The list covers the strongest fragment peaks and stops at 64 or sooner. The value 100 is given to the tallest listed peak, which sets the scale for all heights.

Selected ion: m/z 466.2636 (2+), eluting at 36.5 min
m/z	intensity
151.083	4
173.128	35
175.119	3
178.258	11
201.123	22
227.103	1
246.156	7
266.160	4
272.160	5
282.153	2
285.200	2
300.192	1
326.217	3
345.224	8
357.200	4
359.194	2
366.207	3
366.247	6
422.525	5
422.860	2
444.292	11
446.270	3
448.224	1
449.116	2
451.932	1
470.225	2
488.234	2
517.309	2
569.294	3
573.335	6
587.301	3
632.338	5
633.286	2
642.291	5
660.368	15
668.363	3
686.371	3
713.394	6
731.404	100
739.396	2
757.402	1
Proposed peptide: TVVDAASLR
Est. probability: 0.90
Close rivals: TVVPTTSAR [0.05]
Modified residues: none | Formula: C39H70N12O14 | Calculated mass: 930.5134 Da | Mass error: -0.9 ppm | Bonds covered: 5 of 8 | Protein: Mitochondrial fission factor (MFF, Q9GZY8) | Residues: 289-297 | Protein's organism: Homo sapiens
Ions assigned under the best match:
173.128	a2
175.119	y1
201.123	b2
300.192	b3
357.200	y7-H2O^2
366.207	y7^2
446.270	y4
517.309	y5
632.338	y6
713.394	y7-H2O
731.404	y7
739.396	b8-H2O
757.402	b8
Probable co-eluting peptide: SIATDVRAV (2+), giving b3 272.160, y3 345.224, y4 444.292, b5 488.234, b6 587.301, y6 660.368

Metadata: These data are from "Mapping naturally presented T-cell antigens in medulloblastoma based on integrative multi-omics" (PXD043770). Sample organism: Homo sapiens. Sample details: material: brain tumor tissue; clinical group: medulloblastoma; extract: HLA class I immunoprecipitation (W6/32). The spectra come from peptides that were not subjected to protease digestion. MS instrument: Orbitrap Fusion Lumos | fragmentation: CID.